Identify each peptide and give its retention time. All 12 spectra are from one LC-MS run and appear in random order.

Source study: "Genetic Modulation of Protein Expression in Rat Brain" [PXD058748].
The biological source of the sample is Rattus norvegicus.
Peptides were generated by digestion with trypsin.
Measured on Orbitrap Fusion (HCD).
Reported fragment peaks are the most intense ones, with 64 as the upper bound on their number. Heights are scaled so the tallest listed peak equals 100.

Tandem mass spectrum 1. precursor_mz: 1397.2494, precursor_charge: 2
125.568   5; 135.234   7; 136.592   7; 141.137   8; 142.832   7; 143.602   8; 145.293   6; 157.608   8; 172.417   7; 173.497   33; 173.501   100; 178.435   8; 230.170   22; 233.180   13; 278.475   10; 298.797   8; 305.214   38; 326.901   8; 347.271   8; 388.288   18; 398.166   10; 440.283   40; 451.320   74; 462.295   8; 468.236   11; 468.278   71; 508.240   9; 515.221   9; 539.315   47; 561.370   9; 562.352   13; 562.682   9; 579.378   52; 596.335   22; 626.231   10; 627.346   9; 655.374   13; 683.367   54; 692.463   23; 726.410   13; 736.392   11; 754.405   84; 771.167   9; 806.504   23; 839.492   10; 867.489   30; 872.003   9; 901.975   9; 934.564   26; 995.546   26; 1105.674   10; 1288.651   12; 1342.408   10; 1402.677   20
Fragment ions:
305.214,intact tag
440.283,a1
451.320,y1
468.278,b1
539.315,b2
561.370,y2-H2O
562.352,y2-NH3
579.378,y2
596.335,b3
655.374,a4
683.367,b4
692.463,y3
726.410,a5
736.392,b5-H2O
754.405,b5
806.504,y4
839.492,a6
867.489,b6
934.564,y5
995.546,b7
1402.677,b10
Peptide: (+304.21)-YAGSALQYEDVSTAVQNLQK(+304.21), probability 99%
RT: 89.2 min

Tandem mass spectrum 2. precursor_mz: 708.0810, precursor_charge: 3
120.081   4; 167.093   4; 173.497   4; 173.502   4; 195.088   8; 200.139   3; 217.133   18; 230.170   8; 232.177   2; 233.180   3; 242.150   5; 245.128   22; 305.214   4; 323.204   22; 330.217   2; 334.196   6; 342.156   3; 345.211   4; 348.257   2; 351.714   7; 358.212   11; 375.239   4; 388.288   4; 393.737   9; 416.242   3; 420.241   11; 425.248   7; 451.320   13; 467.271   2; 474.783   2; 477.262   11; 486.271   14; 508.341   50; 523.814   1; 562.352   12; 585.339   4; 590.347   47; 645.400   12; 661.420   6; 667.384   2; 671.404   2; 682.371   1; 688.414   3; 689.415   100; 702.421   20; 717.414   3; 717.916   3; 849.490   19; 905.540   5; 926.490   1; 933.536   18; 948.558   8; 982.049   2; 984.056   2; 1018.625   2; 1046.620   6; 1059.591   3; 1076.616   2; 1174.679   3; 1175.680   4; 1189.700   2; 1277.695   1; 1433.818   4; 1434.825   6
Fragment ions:
120.081,Imm-F
167.093,int. GH-CO
195.088,int. GH
217.133,int. PF-CO
242.150,int. LQ
245.128,int. PF
305.214,intact tag
323.204,y3++
342.156,int. FGH
351.714,y4++
358.212,int. PFL
420.241,b1
425.248,y5++
451.320,y1
474.783,y6++
477.262,b2
486.271,int. PFLQ
508.341,y2
562.352,a3
585.339,int. PFLQV
590.347,b3
645.400,y3
661.420,a4
671.404,b4-H2O
689.415,b4
702.421,y4
717.414,y10++
717.916,y10++ isotope
849.490,y5
905.540,a6
933.536,b6
948.558,y6
1018.625,a7
1046.620,b7
1059.591,y7-NH3
1076.616,y7
1174.679,b8
1175.680,b8 isotope
1189.700,y8
1433.818,y10
1434.825,y10 isotope
Peptide: (+304.21)-DGIVPFLQVFGHGK(+304.21), probability 99%
RT: 95.7 min

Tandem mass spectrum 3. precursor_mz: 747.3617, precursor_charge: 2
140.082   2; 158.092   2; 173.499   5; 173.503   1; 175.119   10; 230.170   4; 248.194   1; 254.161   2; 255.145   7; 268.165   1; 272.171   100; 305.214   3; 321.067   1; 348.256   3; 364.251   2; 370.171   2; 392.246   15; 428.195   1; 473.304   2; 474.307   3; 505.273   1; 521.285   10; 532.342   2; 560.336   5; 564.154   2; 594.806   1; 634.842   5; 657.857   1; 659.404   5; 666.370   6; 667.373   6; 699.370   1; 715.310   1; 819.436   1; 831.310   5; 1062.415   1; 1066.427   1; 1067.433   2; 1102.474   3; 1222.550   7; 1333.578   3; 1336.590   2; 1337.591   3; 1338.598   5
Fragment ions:
158.092,y1-NH3
175.119,y1
254.161,y2-H2O
255.145,y2-NH3
268.165,int. PAV
272.171,y2
305.214,intact tag
321.067,int. C(+57.02)C(+57.02)
364.251,a1
370.171,y3-NH3
392.246,b1
428.195,int. PAVC(+57.02)
532.342,a3
560.336,b3
564.154,int. C(+57.02)C(+57.02)QD
659.404,b4
819.436,b5
1102.474,y9
1222.550,b8
Peptide: (+304.21)-SPAVC(+57.02)C(+57.02)QDPR, probability 99%
RT: 16.9 min

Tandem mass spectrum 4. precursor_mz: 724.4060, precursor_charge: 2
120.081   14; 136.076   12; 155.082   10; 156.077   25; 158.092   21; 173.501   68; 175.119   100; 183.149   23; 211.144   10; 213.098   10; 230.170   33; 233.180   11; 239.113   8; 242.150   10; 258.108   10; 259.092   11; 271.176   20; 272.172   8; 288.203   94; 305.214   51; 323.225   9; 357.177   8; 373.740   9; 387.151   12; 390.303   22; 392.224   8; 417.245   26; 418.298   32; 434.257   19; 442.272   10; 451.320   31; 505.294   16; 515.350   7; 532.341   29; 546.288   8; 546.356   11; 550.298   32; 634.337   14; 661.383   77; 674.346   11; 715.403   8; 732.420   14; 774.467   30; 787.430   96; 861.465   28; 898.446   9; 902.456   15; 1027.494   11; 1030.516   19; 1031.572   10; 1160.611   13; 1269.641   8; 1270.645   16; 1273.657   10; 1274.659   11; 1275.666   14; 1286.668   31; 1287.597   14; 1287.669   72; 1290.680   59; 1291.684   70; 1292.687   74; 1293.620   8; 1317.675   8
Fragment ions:
158.092,y1-NH3
175.119,y1
271.176,y2-NH3
288.203,y2
305.214,intact tag
357.177,int. QDI
387.151,int. QEE
390.303,a1
417.245,y3
418.298,b1
546.288,y4
546.356,b2
661.383,b3
674.346,y5
715.403,p-H2O++
774.467,b4
787.430,y6
902.456,y7
1030.516,y8
1031.572,b6
1160.611,b7
Peptide: (+304.21)-LQDIQEEIR, probability 99%
RT: 62.6 min

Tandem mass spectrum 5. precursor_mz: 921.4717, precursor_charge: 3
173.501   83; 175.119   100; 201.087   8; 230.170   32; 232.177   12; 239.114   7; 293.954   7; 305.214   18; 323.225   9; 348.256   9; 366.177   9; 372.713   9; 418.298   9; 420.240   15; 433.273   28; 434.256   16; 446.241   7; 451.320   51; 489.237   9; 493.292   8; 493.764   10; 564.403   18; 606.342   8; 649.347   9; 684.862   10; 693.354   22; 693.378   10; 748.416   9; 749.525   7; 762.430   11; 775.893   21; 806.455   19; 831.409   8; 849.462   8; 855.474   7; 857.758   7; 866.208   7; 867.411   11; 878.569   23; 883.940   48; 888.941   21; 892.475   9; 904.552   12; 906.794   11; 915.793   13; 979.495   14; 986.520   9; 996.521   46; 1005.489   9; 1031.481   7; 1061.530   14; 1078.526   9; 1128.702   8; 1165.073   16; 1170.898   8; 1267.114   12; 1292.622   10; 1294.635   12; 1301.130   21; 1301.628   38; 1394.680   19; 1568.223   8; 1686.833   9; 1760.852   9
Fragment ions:
175.119,y1
305.214,intact tag
366.177,int. HLD
434.256,b1
493.764,b6++
649.347,b3
684.862,b9++
748.416,b4
775.893,y13++
831.409,y14-H2O++
849.462,b5
883.940,b12++
888.941,y15++
915.793,p-NH3+++
979.495,y9-NH3
986.520,b6
996.521,y9
1061.530,b16++
1165.073,y20++
1294.635,b20++
1394.680,y12
Peptide: (+304.21)-ENTVTHPERPWDQGGITHLDR, probability 99%
RT: 42.4 min

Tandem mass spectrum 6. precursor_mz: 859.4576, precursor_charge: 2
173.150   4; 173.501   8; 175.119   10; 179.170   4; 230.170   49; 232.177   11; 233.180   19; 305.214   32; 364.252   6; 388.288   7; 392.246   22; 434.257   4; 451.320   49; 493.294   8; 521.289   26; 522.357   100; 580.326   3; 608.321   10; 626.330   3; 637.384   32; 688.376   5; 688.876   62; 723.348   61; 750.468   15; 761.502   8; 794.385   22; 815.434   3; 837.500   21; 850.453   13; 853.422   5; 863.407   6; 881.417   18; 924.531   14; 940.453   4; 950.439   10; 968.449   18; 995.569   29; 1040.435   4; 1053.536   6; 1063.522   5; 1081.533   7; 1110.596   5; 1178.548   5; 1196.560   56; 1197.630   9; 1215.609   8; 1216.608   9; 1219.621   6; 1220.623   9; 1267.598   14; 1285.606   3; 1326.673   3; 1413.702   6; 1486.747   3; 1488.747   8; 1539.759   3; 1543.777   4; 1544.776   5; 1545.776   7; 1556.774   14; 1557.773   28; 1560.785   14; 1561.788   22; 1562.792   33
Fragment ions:
305.214,intact tag
364.252,a1
392.246,b1
451.320,y1
493.294,a2
521.289,b2
522.357,y2
580.326,a3
608.321,b3
637.384,y3
723.348,b4
750.468,y4
794.385,b5
837.500,y5
850.453,p-H2O++
853.422,a6
863.407,b6-H2O
881.417,b6
924.531,y6
940.453,a7
950.439,b7-H2O
968.449,b7
995.569,y7
1053.536,a8
1063.522,b8-H2O
1081.533,b8
1110.596,y8
1178.548,b9-H2O
1196.560,b9
1197.630,y9
1267.598,b10
1326.673,y10
Peptide: (+304.21)-SESDASSLDAK(+304.21), probability 99%
RT: 28.0 min

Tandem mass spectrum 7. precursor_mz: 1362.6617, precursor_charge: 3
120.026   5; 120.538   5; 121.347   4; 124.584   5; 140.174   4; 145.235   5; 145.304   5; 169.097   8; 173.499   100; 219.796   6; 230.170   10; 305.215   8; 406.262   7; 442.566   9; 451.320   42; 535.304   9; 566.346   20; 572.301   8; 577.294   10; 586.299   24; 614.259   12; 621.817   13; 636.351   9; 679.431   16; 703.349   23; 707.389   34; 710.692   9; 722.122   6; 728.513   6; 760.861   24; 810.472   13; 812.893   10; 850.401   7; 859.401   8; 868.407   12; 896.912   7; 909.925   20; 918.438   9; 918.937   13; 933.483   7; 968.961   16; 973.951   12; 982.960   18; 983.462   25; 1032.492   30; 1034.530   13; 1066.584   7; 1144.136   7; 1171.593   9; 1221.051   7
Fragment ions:
169.097,int. AP
305.215,intact tag
406.262,b1
451.320,y1
535.304,b2
566.346,y2
577.294,b8-H2O++
586.299,b8++
614.259,int. PAMQAD
621.817,b9++
636.351,b3
679.431,y3
703.349,b10++
707.389,b4
760.861,b11++
810.472,y4
859.401,b13-H2O++
868.407,b13++
909.925,b14-H2O++
918.937,b14++
933.483,b6
973.951,b15-H2O++
982.960,b15++
983.462,b15++ isotope
1032.492,b16++
1034.530,b7
1066.584,y6
1171.593,b8
Peptide: (+304.21)-TETAPETHAYDSQTQVPAMQADSQGAQQMLDK(+304.21), probability 99%
RT: 65.1 min

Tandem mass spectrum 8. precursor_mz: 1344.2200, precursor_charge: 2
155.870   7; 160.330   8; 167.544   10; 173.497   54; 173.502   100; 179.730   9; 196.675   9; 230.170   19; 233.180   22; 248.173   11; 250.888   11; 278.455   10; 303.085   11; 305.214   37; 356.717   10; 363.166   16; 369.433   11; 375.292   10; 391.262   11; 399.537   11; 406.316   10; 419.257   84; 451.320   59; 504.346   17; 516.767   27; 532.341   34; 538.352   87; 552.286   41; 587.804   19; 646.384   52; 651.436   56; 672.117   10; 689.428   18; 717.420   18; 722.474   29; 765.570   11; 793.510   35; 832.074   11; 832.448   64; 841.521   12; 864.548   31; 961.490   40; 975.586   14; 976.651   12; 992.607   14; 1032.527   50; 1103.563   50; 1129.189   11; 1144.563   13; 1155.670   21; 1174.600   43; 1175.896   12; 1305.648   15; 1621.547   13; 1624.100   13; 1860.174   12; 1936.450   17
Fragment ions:
305.214,intact tag
363.166,int. YQA
391.262,a1
419.257,b1
451.320,y1
504.346,a2
532.341,b2
538.352,y2
646.384,b3
651.436,y3
689.428,a4
717.420,b4
722.474,y4
793.510,y5
832.448,b5
864.548,y6
961.490,b6
975.586,y7-NH3
992.607,y7
1032.527,b7
1103.563,b8
1155.670,y8
1174.600,b9
1305.648,b10
Peptide: (+304.21)-NINADEAAAMGAVYQAAALSK(+304.21), probability 99%
RT: 94.6 min

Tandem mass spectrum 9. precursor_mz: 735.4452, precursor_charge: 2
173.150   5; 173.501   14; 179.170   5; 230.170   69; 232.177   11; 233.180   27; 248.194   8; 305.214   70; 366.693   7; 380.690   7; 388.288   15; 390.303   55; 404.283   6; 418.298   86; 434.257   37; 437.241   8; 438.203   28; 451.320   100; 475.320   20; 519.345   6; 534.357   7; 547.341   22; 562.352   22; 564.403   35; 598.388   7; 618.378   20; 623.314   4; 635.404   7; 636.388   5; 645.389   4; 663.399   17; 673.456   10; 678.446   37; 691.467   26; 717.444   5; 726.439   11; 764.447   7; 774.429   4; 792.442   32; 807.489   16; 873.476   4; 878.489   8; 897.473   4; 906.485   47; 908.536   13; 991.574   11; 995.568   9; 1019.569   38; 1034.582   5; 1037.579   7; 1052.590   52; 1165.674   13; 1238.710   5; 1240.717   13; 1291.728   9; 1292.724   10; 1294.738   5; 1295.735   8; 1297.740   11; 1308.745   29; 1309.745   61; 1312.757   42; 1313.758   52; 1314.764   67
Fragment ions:
305.214,intact tag
390.303,a1
418.298,b1
451.320,y1
475.320,b2
534.357,a3
562.352,b3
564.403,y2
635.404,a4
645.389,b4-H2O
663.399,b4
678.446,y3
726.439,p-H2O++
764.447,a5
774.429,b5-H2O
792.442,b5
807.489,y4
878.489,a6
906.485,b6
908.536,y5
991.574,a7
995.568,y6
1019.569,b7
1034.582,y7-H2O
1052.590,y7
Peptide: (+304.21)-IGSTENLK(+304.21), probability 99%
RT: 42.4 min

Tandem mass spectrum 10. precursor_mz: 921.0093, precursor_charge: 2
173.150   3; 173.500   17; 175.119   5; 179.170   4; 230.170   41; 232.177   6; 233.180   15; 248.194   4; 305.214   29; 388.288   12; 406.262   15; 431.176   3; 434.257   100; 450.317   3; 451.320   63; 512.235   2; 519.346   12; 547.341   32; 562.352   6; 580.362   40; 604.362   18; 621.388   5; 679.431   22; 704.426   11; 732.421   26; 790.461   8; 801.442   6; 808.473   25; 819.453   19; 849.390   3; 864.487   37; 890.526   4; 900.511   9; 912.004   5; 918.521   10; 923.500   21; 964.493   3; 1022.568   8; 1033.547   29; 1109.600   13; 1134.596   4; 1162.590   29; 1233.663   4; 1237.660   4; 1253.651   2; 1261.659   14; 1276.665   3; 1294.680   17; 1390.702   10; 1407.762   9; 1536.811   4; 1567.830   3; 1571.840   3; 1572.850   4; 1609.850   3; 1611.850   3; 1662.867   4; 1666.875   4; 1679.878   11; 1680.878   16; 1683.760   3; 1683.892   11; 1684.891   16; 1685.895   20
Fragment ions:
305.214,intact tag
406.262,a1
431.176,int. SVDE
434.257,b1
451.320,y1
519.346,a2
547.341,b2
562.352,y2-H2O
580.362,y2
604.362,b3
679.431,y3
704.426,a4
732.421,b4
790.461,y4-H2O
801.442,b5-H2O
808.473,y4
819.453,b5
890.526,a6
900.511,b6-H2O
912.004,p-H2O++
918.521,b6
923.500,y5
1022.568,y6
1033.547,b7
1109.600,y7
1134.596,a8
1162.590,b8
1233.663,a9
1237.660,y8
1261.659,b9
1276.665,y9-H2O
1294.680,y9
1390.702,b10
1407.762,y10
Peptide: (+304.21)-EIGQSVDEVEK(+304.21), probability 99%
RT: 46.8 min

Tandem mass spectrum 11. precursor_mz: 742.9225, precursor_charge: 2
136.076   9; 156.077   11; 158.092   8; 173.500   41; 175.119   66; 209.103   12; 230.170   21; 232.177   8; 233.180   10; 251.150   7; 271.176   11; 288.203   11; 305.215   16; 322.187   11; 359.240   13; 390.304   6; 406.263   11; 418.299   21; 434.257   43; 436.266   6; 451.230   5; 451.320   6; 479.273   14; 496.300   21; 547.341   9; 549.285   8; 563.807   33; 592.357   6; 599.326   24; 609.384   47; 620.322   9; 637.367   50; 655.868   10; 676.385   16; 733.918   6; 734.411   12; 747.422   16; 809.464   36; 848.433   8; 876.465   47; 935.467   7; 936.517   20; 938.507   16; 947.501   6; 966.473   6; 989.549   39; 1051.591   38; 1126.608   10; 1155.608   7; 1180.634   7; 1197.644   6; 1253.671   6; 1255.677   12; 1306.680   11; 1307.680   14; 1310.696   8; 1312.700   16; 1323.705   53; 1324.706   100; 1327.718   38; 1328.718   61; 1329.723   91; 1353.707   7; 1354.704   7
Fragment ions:
158.092,y1-NH3
175.119,y1
209.103,int. HA
251.150,int. IH
271.176,y2-NH3
288.203,y2
305.215,intact tag
322.187,int. IHA
359.240,y3
406.263,a1
434.257,b1
451.230,int. AEIH
479.273,y4-NH3
496.300,y4
547.341,b2
563.807,b7++
592.357,y5-NH3
599.326,b8++
609.384,y5
655.868,b9++
676.385,b3
733.918,p-H2O++
734.411,p-NH3++
747.422,b4
809.464,y7
876.465,b5
938.507,y8
989.549,b6
1051.591,y9
1126.608,b7
1197.644,b8
Peptide: (+304.21)-EIEAEIHALR, probability 99%
RT: 61.6 min

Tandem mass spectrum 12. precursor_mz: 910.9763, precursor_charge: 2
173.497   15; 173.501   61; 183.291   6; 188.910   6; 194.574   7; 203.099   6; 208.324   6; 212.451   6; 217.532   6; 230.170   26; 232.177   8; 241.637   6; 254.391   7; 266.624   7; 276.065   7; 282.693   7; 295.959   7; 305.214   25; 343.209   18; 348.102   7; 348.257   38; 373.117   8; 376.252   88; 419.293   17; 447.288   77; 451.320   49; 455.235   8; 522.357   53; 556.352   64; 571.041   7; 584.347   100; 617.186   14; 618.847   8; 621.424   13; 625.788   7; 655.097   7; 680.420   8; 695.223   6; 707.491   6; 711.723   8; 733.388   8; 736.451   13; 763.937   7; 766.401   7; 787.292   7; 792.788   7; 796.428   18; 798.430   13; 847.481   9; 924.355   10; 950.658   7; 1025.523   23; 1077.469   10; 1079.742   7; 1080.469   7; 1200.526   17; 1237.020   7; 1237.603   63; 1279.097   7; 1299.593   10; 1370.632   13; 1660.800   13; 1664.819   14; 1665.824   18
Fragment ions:
276.065,int. DC(+57.02)
305.214,intact tag
348.257,a1
373.117,int. PDC(+57.02)
376.252,b1
419.293,a2
447.288,b2
451.320,y1
522.357,y2
556.352,a3
584.347,b3
617.186,int. PDC(+57.02)ED
621.424,y3
736.451,y4
796.428,b5
847.481,y5-H2O
1025.523,y6
1200.526,b8
1237.603,y8
1299.593,b9
1370.632,b10
Peptide: (+304.21)-AAHPDC(+57.02)EDVAK(+304.21), probability 99%
RT: 21.6 min